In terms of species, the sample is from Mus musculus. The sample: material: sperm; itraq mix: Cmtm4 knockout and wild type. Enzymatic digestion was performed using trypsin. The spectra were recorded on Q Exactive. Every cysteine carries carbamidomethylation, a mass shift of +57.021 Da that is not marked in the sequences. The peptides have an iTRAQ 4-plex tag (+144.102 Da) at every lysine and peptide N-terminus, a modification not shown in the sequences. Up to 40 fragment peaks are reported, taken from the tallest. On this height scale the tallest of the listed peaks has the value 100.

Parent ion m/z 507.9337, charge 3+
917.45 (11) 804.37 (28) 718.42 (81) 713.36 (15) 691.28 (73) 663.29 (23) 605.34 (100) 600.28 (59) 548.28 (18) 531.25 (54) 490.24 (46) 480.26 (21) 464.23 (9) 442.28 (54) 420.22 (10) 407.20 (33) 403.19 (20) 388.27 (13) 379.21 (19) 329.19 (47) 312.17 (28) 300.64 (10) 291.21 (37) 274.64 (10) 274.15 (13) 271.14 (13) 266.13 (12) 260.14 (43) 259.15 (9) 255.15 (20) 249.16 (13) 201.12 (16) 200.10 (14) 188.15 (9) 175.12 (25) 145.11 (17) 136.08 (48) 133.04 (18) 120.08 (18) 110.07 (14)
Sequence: EEQCILYLGPR (99%)
Modifications: only the fixed ones
Chemical formula: C64[13C]3H108N17[15N]O20S
Calculated mass: 1520.7779 Da
Explained intensity: 59%
Cleavages seen: 9 of 10
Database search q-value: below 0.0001
Protein: Peptidyl-prolyl cis-trans isomerase FKBP5 (Fkbp5, Q64378)
Location: 212-222
Organism: Mus musculus
Precursor neutral mass: 1520.779 Da
Order taken from the database: G9-P10
Ion assignments: y5 (605.34), y6 (718.42), b4 (691.28), b3 (531.25), y4 (442.28), imm(Y) (136.08), y3 (329.19), y3-NH3 (312.17), b5 (804.37), y1 (175.12), a4 (663.29), y2-NH3 (255.15), b2 (403.19), imm(C(cam)) (133.04), cleaved tag (145.11), b1 (274.15), b6 (917.45)